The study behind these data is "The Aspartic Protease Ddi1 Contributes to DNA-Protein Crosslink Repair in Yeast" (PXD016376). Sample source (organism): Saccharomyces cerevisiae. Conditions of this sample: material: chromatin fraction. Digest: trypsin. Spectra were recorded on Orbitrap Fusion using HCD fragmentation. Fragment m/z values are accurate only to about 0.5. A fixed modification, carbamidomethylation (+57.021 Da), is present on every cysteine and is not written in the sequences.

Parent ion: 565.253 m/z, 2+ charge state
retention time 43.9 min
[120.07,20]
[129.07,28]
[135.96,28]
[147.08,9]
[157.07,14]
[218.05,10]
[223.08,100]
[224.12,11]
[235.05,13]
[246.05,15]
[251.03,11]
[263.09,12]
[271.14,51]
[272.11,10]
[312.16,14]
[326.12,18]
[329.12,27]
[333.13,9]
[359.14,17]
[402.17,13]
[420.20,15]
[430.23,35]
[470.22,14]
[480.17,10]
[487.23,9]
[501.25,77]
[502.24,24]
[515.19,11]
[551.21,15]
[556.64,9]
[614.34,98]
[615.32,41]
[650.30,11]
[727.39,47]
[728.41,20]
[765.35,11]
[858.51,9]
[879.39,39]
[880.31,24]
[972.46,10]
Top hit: SYNDVMSWK
Match confidence: confident
Alternative assignments: none close
Modified residues: none
Molecular formula: C50H72N12O16S
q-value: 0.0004
Protein match: Transaminated amino acid decarboxylase (ARO10, Q06408)
Location: 554-562
Precursor neutral mass: 1128.491 Da
Order not shown by the fragments: S1-Y2
Peak labels: 223.08 = a(2)+, 879.39 = y(7)+, 135.96 = immonium Y, 129.07 = y(1)-H2O+, 880.31 = y(7)+ isotope, 551.21 = y(4)+, 420.20 = y(3)+, 402.17 = y(3)-H2O+, 765.35 = y(6)+, 650.30 = y(5)+, 251.03 = b(2)+, 480.17 = b(4)+, 147.08 = y(1)+, 333.13 = y(2)+